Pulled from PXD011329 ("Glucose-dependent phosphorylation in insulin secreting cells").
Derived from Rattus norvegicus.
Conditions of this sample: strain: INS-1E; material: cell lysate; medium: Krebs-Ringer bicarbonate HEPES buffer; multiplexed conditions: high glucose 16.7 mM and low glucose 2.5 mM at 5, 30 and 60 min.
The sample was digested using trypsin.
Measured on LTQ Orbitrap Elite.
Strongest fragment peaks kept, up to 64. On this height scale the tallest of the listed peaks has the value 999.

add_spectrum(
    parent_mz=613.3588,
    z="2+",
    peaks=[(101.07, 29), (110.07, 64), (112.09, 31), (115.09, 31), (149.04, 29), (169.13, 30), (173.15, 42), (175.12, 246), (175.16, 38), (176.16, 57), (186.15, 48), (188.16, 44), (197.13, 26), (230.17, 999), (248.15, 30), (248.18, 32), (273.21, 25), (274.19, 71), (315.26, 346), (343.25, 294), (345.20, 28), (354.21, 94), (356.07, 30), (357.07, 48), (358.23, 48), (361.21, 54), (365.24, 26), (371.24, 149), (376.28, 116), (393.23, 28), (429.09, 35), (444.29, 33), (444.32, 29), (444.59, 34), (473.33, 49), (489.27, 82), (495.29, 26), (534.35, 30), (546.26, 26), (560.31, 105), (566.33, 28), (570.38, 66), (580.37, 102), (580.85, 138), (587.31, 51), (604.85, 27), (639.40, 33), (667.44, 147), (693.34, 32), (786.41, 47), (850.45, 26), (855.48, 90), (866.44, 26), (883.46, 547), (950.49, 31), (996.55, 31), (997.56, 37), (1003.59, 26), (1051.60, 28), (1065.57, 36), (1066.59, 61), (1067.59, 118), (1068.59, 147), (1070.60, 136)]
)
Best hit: (tmt)-IPAQSEPVR, 99%
Modified residues: a TMT 6/10/11-plex tag on the N-terminus; Formula: C51[13C]4H93N14[15N]O16; Precursor neutral mass: 1224.703 Da; Stretches of unproven order: A3-Q4, S5-E6
Assignments:
175.12: y1
274.19: y2
371.24: y3
587.31: y5
786.41: y7
883.46: y8
343.25: b1
639.40: b4
855.48: b6
1051.60: b8
354.21: y3-NH3
866.44: y8-NH3
315.26: a1
604.85: parent-NH3 2+
101.07: Q immonium
112.09: R-NH3 immonium
230.17: tag ion